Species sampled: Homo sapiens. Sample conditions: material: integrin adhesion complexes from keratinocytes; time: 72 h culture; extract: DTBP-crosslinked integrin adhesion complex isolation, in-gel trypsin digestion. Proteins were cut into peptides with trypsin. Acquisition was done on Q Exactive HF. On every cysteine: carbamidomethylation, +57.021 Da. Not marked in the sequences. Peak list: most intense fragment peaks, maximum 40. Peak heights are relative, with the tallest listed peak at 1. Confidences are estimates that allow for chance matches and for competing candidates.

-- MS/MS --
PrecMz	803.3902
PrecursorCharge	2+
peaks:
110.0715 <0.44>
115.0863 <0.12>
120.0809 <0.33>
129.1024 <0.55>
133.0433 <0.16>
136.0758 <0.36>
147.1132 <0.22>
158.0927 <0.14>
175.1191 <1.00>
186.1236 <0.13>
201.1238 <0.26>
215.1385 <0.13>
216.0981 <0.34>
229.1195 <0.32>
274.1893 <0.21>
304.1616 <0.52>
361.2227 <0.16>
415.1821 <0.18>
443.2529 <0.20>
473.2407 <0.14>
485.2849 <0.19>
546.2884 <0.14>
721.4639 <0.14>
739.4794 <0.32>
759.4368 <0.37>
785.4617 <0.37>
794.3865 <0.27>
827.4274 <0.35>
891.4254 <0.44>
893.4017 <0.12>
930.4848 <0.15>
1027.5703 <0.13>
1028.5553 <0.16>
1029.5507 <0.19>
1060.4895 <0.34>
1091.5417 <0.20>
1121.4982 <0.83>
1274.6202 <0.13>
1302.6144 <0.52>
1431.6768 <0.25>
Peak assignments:
m/z 175.12: y1
m/z 304.16: y2
m/z 546.29: y4
m/z 893.40: y7
m/z 1121.50: y9
m/z 216.10: b2
m/z 485.28: b4
m/z 1060.49: b9
m/z 1302.61: b11
m/z 1431.68: b12
m/z 158.09: y1-NH3
m/z 1274.62: a11
m/z 794.39: precursor-H2O++
Proposed peptide: SQLRPMMSELEER (confidence 99%)
PTMs: none
Chemical formula: C65H112N20O23S2
Calculated mass: 1604.7651 Da
Share of listed intensity explained: 42%
Protein match: Laminin subunit gamma-2 (LAMC2, Q13753)
Residues: 1136-1148
Peptide ends: one end was not made by the enzyme